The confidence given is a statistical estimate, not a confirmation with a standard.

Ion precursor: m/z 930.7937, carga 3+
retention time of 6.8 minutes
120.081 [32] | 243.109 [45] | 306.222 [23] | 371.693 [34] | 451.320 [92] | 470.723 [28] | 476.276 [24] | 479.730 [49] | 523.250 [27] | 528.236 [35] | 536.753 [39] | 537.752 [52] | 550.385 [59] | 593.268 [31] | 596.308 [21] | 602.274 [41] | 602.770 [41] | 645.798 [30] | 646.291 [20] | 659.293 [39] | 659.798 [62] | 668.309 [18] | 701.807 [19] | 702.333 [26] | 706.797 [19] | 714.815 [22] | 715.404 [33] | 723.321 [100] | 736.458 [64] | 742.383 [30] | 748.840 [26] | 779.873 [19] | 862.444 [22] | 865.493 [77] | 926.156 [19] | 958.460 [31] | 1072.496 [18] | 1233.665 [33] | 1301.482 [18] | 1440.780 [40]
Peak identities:
- 120.081: F immonium
- 243.109: NQ internal
- 371.693: b4 2+
- 451.320: y1
- 470.723: b6-H2O 2+
- 476.276: b2
- 479.730: b6 2+
- 528.236: b7-NH3 2+
- 536.753: b7 2+
- 550.385: y2
- 593.268: b8-H2O 2+
- 596.308: b3-NH3
- 602.274: b8 2+
- 602.770: b8 2+ iso1
- 659.293: b9 2+
- 659.798: b9 2+ iso1
- 714.815: b10-NH3 2+
- 723.321: b10 2+
- 736.458: y4
- 742.383: b4
- 779.873: b11 2+
- 865.493: y5
- 958.460: b6
- 1072.496: b7
Call: [TMTpro]-GNHETDNMNQIYGFEGEVK[TMTpro]
P(correct): 99%
PTMs: a TMTpro tag on the N-terminus and a TMTpro tag on K19
Formula: C108[13C]14H186N28[15N]4O40S
Calculated mass: 2789.3576 Da
Precursor mass error: +0.6 ppm
Explained intensity: 71%
Backbone bonds with an ion: 12 of 18
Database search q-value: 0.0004
Protein match: Serine/threonine-protein phosphatase 5 (PPP5C, P53041)
Species: Homo sapiens

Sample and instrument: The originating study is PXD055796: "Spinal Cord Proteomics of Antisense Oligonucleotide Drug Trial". organism=Homo sapiens. The sample: run type: fraction series; material: spinal cord tissue; extract: high-pH reversed-phase peptide fraction; fraction: 55. Protein digestion was performed with trypsin. The peptide ions were fragmented by HCD; the mass spectrometer was Orbitrap Astral.